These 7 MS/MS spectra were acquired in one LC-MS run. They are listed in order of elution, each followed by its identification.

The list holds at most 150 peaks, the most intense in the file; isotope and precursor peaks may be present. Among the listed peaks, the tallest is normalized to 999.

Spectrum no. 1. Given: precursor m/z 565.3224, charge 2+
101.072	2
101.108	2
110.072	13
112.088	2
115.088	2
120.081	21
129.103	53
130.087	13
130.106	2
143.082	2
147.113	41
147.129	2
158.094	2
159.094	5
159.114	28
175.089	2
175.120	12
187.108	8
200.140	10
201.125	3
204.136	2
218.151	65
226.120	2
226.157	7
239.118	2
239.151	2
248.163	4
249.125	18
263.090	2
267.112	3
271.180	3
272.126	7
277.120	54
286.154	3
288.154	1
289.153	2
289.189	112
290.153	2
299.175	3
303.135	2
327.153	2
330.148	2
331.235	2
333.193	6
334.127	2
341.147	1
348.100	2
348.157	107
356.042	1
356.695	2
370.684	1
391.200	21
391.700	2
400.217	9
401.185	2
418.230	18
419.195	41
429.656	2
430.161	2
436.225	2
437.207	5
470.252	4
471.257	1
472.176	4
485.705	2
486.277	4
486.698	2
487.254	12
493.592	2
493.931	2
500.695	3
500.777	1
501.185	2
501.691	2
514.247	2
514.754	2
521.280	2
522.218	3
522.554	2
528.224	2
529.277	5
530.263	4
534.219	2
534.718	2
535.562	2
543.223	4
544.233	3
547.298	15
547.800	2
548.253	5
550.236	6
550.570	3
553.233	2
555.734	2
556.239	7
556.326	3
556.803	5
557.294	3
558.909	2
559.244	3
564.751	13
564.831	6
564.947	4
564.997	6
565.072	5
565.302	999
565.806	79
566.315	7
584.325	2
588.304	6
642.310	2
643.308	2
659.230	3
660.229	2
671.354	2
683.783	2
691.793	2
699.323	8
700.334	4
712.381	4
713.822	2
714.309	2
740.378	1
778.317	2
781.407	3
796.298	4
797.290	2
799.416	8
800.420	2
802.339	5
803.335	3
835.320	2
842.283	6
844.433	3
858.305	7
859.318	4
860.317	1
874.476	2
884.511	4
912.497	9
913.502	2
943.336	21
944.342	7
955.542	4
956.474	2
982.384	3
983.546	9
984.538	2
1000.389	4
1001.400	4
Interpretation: VRAEQQSLAK
Match probability: 99%
Modifications: none
From protein: Type 2 DNA topoisomerase 6 subunit A (top6A, Q6LXB5)
Taxon: Methanococcus maripaludis
Precursor neutral mass: 1128.630 Da
Stretches of unproven order: V1-R2, A3-Q5
Annotation: 218.15 = y2, 129.10 = y1-H2O, 147.11 = y1, 391.20 = b7-H2O^2, 130.09 = y1-NH3, 200.14 = y2-H2O, 400.22 = b7^2, 912.50 = b8, 983.55 = b9, 799.42 = b7, 556.80 = precursor-NH3^2, 884.51 = a8, 712.38 = b6, 955.54 = a9, 201.13 = y2-NH3, 556.33 = precursor-H2O^2, 781.41 = b7-H2O, 913.50 = b8 13C, 874.48 = y8, 101.11 = imm. K, 584.33 = b5, 391.70 = b7-H2O^2 13C, 239.15 = b2-NH3, 800.42 = b7 13C, 356.70 = b6^2, 112.09 = imm. R-NH3, 130.11 = y1-H2O 13C, 101.07 = imm. Q, 331.24 = y3

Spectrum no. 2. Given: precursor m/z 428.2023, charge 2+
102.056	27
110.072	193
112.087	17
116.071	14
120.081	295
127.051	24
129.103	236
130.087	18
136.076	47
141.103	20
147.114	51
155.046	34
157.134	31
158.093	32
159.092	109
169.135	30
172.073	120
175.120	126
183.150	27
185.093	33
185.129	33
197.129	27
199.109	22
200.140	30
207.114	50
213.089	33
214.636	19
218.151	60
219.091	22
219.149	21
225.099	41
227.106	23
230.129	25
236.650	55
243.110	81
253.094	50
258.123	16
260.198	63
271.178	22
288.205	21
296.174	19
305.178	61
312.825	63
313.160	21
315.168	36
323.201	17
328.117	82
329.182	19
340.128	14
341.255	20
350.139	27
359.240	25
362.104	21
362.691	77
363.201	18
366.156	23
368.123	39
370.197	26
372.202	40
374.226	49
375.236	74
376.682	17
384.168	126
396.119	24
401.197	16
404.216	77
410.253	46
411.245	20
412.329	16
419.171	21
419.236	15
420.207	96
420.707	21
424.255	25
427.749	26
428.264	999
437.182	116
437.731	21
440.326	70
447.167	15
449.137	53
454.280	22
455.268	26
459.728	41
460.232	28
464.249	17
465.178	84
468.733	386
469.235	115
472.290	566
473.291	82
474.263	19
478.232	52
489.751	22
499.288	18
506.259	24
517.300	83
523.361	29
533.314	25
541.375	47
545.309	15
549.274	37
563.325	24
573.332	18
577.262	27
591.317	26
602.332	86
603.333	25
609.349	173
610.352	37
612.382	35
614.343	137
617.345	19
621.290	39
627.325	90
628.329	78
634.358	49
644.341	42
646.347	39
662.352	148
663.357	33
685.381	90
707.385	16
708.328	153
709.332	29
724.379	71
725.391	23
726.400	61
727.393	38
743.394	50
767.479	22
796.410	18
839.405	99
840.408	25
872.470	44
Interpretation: FSDMDIK
Match probability: 90%
Modifications: none
From protein: Type II secretion system protein putative subunit 1 (MMP0040, Q6M177)
Taxon: Methanococcus maripaludis
Precursor neutral mass: 854.390 Da
Stretches of unproven order: M4-D5
Annotation: 120.08 = imm. F, 129.10 = y1-H2O, 708.33 = y6, 260.20 = y2, 147.11 = y1, 207.11 = a2, 621.29 = y5, 709.33 = y6 13C, 350.14 = b3, 506.26 = y4, 130.09 = y1-NH3
Probably co-isolated: LAKEYGIPDDHPSLR, 4+, precursor 428.48. Ions: 175.12 = y1, 185.13 = b2, 288.21 = y2, 375.24 = y3, 472.29 = y4, 609.35 = y5, 662.35 = b6, 724.38 = y6, 839.41 = y7

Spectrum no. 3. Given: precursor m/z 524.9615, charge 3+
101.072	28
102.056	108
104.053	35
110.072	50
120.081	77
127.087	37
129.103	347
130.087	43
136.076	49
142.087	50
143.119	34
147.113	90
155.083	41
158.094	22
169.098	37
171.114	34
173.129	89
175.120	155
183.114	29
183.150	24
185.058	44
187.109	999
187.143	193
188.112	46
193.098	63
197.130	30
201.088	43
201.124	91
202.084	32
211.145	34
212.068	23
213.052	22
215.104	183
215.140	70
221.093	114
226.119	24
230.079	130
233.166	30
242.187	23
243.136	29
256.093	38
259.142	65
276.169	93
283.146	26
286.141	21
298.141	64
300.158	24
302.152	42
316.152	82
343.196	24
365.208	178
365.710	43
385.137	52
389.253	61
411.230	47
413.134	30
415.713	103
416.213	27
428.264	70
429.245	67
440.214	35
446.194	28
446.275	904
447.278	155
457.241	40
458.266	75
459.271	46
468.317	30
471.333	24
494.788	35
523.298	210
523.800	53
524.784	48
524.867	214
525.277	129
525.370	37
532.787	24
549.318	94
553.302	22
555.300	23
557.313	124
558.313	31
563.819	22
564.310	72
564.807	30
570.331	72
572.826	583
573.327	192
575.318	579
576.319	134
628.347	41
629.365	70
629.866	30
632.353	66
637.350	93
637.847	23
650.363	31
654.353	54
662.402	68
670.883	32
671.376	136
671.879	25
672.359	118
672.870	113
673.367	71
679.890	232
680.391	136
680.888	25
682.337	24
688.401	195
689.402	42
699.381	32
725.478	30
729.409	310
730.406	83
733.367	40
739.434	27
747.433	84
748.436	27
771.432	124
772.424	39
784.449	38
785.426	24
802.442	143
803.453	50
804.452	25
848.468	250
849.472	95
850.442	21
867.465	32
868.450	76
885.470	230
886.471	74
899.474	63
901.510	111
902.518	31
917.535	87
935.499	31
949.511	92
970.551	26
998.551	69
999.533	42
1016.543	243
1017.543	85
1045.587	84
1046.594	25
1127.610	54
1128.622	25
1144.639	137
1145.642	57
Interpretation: DVTIKDVNLEGITR
Match probability: 99%
Modifications: none
From protein: Homoserine dehydrogenase (hom, Q6LWK7)
Taxon: Methanococcus maripaludis
Precursor neutral mass: 1571.863 Da
Stretches of unproven order: D1-V2
Annotation: 187.11 = a2, 446.28 = y4, 572.83 = y10^2, 575.32 = y5, 1016.54 = y9, 679.89 = y12^2, 885.47 = b8, 688.40 = y6, 573.33 = y10^2 13C, 215.10 = b2, 447.28 = y4 13C, 175.12 = y1, 802.44 = y7, 1144.64 = y10, 671.38 = y6-NH3, 680.39 = y12^2 13C, 576.32 = y5 13C, 557.31 = y5-H2O, 771.43 = b7, 672.36 = b6, 901.51 = y8, 102.06 = imm. E, 276.17 = y2, 201.12 = int. VT, 173.13 = int. VT-CO, 1017.54 = y9 13C, 316.15 = b3, 868.45 = b8-NH3, 458.27 = int. TIKD, 886.47 = b8 13C, 564.31 = b10^2, 673.37 = b6 13C, 629.37 = y11^2, 215.14 = int. TI, 428.26 = y4-H2O, 998.55 = b9, 429.25 = y4-NH3, 259.14 = y2-NH3, 298.14 = b3-H2O, 389.25 = y3, 1145.64 = y10 13C, 1127.61 = b10, 654.35 = b6-H2O, 411.23 = b4-H2O, 459.27 = int. TIKD 13C, 188.11 = a2 13C, 689.40 = y6 13C, 457.24 = int. KDVN, 171.11 = int. GI, 143.12 = int. GI-CO, 670.88 = y12-H2O^2, 867.47 = b8-H2O, 902.52 = y8 13C, 558.31 = y5-H2O 13C, 197.13 = int. TI-H2O, 564.81 = b10^2 13C, 629.87 = y11^2 13C, 183.11 = int. VT-H2O, 243.14 = int. LE, 680.89 = y12^2 13C2, 1128.62 = b10 13C, 300.16 = int. LEG, 785.43 = y7-NH3, 555.30 = b10-H2O^2, 242.19 = int. IK, 158.09 = y1-NH3, 563.82 = y10-H2O^2

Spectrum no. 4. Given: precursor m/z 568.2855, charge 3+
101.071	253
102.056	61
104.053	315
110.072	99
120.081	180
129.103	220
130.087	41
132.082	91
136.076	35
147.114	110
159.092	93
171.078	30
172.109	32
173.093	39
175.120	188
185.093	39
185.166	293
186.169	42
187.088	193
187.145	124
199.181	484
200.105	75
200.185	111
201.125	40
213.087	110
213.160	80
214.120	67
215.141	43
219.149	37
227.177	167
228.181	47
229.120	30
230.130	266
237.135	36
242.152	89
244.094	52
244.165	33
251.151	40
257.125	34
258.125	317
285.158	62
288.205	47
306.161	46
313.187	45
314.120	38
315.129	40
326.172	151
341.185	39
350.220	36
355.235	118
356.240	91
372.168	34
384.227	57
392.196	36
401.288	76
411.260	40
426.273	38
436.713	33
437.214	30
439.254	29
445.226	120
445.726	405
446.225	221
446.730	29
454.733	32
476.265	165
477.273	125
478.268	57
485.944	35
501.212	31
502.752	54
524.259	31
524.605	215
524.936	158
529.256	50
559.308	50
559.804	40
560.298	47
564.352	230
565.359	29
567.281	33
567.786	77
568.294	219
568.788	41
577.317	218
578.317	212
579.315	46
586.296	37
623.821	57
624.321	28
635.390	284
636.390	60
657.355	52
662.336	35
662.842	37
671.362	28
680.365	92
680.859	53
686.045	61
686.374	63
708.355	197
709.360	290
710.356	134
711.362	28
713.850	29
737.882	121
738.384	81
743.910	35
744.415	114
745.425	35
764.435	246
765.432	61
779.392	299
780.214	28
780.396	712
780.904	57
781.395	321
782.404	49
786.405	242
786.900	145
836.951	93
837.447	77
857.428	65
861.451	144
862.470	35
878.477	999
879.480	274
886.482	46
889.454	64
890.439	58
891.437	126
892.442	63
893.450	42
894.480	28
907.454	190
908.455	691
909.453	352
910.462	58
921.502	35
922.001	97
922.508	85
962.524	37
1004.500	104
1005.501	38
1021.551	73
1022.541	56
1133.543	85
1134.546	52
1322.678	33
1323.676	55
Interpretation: MPDLIEFAEKHNMK
Match probability: 90%
Modifications: none
From protein: Riboflavin biosynthesis protein RibBA (ribAB, Q72CT4)
Taxon: Nitratidesulfovibrio vulgaris
Precursor neutral mass: 1701.835 Da
Stretches of unproven order: N12-M13
Annotation: 104.05 = imm. M, 786.41 = y6, 129.10 = y1-H2O, 524.61 = y13^3, 120.08 = imm. F, 524.94 = y13^3 13C, 737.88 = y12^2, 147.11 = y1, 1004.50 = y8, 110.07 = imm. H, 680.37 = y11^2, 1133.54 = y9, 738.38 = y12^2 13C, 857.43 = y7, 102.06 = imm. E, 623.82 = y10^2, 502.75 = y8^2, 657.36 = y5, 1134.55 = y9 13C, 529.26 = y4, 130.09 = y1-NH3, 1005.50 = y8 13C, 392.20 = y3, 624.32 = y10^2 13C, 671.36 = y11-H2O^2

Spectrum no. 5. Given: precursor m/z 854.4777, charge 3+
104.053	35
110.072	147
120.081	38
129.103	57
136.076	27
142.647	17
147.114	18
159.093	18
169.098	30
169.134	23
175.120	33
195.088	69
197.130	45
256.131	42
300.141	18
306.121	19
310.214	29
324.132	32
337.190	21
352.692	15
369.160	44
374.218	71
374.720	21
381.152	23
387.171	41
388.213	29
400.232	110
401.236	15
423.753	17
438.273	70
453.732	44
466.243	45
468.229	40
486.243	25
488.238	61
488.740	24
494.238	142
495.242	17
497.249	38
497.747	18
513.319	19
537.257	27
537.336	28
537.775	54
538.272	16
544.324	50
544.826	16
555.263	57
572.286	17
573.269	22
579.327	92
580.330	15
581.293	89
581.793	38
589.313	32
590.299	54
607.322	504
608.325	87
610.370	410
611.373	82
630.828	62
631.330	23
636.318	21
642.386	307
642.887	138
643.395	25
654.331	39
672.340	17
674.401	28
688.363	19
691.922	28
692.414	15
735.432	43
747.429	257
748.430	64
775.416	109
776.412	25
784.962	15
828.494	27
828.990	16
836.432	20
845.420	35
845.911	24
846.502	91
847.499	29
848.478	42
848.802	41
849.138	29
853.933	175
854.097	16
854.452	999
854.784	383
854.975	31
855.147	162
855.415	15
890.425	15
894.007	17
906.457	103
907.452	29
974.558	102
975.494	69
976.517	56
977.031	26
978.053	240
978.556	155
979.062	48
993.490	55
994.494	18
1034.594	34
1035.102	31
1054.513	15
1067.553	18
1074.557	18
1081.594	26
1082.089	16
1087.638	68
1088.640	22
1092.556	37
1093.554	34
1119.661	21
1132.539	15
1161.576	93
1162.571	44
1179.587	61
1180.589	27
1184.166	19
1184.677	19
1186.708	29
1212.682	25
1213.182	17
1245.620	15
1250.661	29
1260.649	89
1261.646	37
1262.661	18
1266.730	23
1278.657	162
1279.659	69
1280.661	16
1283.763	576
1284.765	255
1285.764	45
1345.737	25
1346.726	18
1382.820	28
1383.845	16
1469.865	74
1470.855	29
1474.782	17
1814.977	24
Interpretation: HGEGLLPAMSVSVPVLQVHPLPAGR
Match probability: 99%
Modifications: none
From protein: Alanine racemase (alr, Q72DH4)
Taxon: Nitratidesulfovibrio vulgaris
Precursor neutral mass: 2560.411 Da
Stretches of unproven order: P22-G24
Annotation: 1283.76 = y12, 607.32 = b6, 610.37 = y6, 642.39 = y12^2, 747.43 = y7, 1284.77 = y12 13C, 978.05 = y19^2, 1278.66 = b13, 978.56 = y19^2 13C, 110.07 = imm. H, 494.24 = b5, 642.89 = y12^2 13C, 400.23 = y4, 775.42 = b8, 906.46 = b9, 974.56 = y9, 1161.58 = b12-H2O, 579.33 = a6, 846.50 = y8, 581.29 = b12-H2O^2, 1260.65 = b13-H2O, 608.33 = b6 13C, 611.37 = y6 13C, 1469.87 = y14, 374.22 = y7^2, 438.27 = int. PVLQ, 195.09 = b2, 1279.66 = b13 13C, 1087.64 = y10, 748.43 = y7 13C, 630.83 = b13-H2O^2, 488.24 = b10-H2O^2, 1179.59 = b12, 993.49 = b10, 590.30 = b12^2, 537.78 = b11-H2O^2, 544.32 = y10^2, 979.06 = y19^2 13C2, 466.24 = a5, 197.13 = int. VP, 1285.76 = y12 13C2, 453.73 = b9^2, 1162.57 = b12-H2O 13C, 735.43 = y14^2, 848.48 = precursor-H2O^3, 848.80 = precursor-NH3^3, 387.17 = int. PAMS, 581.79 = b12-H2O^2 13C, 497.25 = b10^2, 1092.56 = b11, 1261.65 = b13-H2O 13C, 104.05 = imm. M, 1034.59 = y20^2, 1093.55 = b11 13C, 175.12 = y1, 324.13 = b3, 589.31 = b6-H2O, 1035.10 = y20^2 13C, 169.10 = int. PA, 1250.66 = a13, 388.21 = b8^2, 849.14 = precursor-NH3^3 13C, 847.50 = y8 13C, 310.21 = int. PVL, 1186.71 = y11, 1382.82 = y13, 674.40 = int. PVLQVH, 691.92 = y13^2, 1180.59 = b12 13C, 828.49 = y16^2, 1081.59 = b21^2, 486.24 = int. PAMSV, 643.40 = y12^2 13C2, 1212.68 = y24^2, 776.41 = b8 13C, 488.74 = b10-H2O^2 13C, 1814.98 = b18, 631.33 = b13-H2O^2 13C, 169.13 = int. VP-CO, 381.15 = b4, 1266.73 = y12-NH3, 573.27 = int. PAMSVS, 1088.64 = y10 13C, 374.72 = y7^2 13C, 1119.66 = y22^2, 1184.17 = y23^2, 306.12 = b3-H2O, 1184.68 = y23^2 13C, 513.32 = y5, 688.36 = b14^2, 497.75 = b10^2 13C, 300.14 = int. PAM, 994.49 = b10 13C, 1074.56 = b11-H2O, 1474.78 = b15, 894.01 = y17^2, 495.24 = b5 13C, 1213.18 = y24^2 13C, 423.75 = y8^2, 1280.66 = b13 13C2, 538.27 = b11-H2O^2 13C, 544.83 = y10^2 13C, 828.99 = y16^2 13C, 1082.09 = b21^2 13C, 784.96 = y15^2, 401.24 = y4 13C, 352.69 = b7^2, 580.33 = a6 13C

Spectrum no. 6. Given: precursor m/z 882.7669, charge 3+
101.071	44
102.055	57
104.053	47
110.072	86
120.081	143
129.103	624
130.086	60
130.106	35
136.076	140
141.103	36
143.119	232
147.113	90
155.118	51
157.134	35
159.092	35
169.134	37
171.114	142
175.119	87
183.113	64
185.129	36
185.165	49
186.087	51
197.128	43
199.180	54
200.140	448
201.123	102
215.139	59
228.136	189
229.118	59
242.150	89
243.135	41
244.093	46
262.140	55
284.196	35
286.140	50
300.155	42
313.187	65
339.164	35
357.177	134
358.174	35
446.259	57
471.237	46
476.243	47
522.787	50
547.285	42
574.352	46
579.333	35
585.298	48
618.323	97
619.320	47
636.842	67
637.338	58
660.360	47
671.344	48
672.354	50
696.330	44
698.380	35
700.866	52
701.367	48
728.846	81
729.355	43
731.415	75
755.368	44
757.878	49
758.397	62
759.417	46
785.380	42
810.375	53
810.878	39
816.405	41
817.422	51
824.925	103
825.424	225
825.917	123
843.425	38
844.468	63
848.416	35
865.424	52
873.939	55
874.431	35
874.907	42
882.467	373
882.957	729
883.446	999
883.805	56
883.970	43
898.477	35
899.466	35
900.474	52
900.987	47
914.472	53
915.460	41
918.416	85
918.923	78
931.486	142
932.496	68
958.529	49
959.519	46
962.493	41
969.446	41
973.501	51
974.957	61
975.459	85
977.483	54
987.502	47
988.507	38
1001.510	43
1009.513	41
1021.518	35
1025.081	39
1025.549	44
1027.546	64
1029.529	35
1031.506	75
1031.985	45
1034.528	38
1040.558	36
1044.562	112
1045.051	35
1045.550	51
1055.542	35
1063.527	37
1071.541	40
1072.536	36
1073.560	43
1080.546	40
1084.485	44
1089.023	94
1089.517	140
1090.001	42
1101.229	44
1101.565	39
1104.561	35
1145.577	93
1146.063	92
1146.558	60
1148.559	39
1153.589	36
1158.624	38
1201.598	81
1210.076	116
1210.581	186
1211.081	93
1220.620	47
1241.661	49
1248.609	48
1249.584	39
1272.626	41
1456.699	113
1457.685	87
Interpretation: NIEIDLLSEYPFKDSWSNSNFK
Match probability: 99%
Modifications: none
From protein: Uncharacterized protein (MMP1021, Q6LYH0)
Taxon: Methanococcus maripaludis
Precursor neutral mass: 2645.279 Da
Stretches of unproven order: N1-I2, P11-K13, S15-W16, S17-F21
Annotation: 129.10 = y1-H2O, 200.14 = a2, 228.14 = b2, 1210.58 = y20^2 13C, 120.08 = imm. F, 136.08 = imm. Y, 1089.52 = y18^2 13C, 357.18 = b3, 1210.08 = y20^2, 1456.70 = y12, 1089.02 = y18^2, 1145.58 = y19^2, 1211.08 = y20^2 13C2, 147.11 = y1, 918.42 = y15^2, 975.46 = y16^2 13C, 728.85 = y12^2, 918.92 = y15^2 13C, 1031.51 = y17^2, 1027.55 = b9, 974.96 = y16^2, 130.09 = y1-NH3, 102.06 = imm. E, 873.94 = b15-H2O^2, 810.38 = y13^2, 585.30 = b5, 696.33 = y6, 1084.49 = y9, 874.91 = y14^2, 969.45 = y8, 1009.51 = b9-H2O, 810.88 = y13^2 13C, 130.11 = y1-H2O 13C, 698.38 = b6, 339.16 = b3-H2O, 159.09 = imm. W, 898.48 = b8

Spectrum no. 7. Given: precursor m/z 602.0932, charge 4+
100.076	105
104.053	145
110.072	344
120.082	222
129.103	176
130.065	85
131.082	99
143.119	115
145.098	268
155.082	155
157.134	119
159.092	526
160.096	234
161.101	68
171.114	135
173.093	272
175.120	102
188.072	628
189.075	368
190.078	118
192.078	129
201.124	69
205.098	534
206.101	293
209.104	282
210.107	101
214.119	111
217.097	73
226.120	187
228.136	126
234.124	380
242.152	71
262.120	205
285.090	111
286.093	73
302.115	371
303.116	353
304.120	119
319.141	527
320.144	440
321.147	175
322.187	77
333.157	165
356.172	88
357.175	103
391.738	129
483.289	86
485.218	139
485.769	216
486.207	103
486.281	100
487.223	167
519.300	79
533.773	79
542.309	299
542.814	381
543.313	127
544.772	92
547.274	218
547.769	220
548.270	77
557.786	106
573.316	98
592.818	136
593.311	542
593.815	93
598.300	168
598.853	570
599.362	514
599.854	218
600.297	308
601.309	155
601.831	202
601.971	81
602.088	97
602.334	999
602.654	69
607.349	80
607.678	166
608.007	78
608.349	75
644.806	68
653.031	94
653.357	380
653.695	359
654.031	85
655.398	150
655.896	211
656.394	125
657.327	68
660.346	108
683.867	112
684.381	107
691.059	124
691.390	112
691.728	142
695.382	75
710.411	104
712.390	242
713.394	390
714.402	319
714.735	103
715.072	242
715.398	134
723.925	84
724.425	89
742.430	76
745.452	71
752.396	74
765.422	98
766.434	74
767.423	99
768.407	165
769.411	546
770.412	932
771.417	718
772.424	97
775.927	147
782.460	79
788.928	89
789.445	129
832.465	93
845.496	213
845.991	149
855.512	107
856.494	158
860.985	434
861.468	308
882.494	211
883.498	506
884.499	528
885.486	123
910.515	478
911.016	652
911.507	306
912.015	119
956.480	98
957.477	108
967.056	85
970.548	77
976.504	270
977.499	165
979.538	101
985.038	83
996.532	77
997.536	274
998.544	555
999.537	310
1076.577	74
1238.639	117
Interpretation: ATAAGTIVGIALKYVGDDVDKISK
Match probability: 90%
Modifications: none
From protein: S-layer protein (slp, Q6M088)
Taxon: Methanococcus maripaludis
Precursor neutral mass: 2404.344 Da
Stretches of unproven order: A1-T2, A3-T6, A11-L12, Y14-V15, G16-K24
Annotation: 911.02 = y17^2 13C, 910.52 = y17^2, 860.99 = y16^2, 173.09 = b2, 976.50 = y9, 145.10 = a2, 226.12 = b3-H2O, 129.10 = y1-H2O, 607.68 = y17^3 13C, 977.50 = y9 13C, 155.08 = b2-H2O, 775.93 = y14^2, 1238.64 = y11, 683.87 = y12^2, 855.51 = b10, 767.42 = y14-NH3^2, 573.32 = y5-NH3, 602.09 = precursor^4, 832.47 = y15^2, 967.06 = y18^2, 607.35 = y17^3, 608.01 = y17^3 13C2

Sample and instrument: The study covers Nitratidesulfovibrio vulgaris str. Hildenborough and Methanococcus maripaludis S2. The study examines how membrane proteins change when the methanogenic archaeon Methanococcus maripaludis grows in syntrophic coculture with the bacterium Desulfovibrio vulgaris. Monocultures of each partner and cocultures were grown anaerobically in CCMA medium to stationary phase, in 5 biological replicates each, and analysed by label-free proteomics. The sample: material: whole cells; medium: CCMA medium, anaerobic, 37 °C; time: stationary phase. The protein sample was treated with trypsin for digestion. Instrument used: Orbitrap Exploris 480. Fragmentation used: HCD.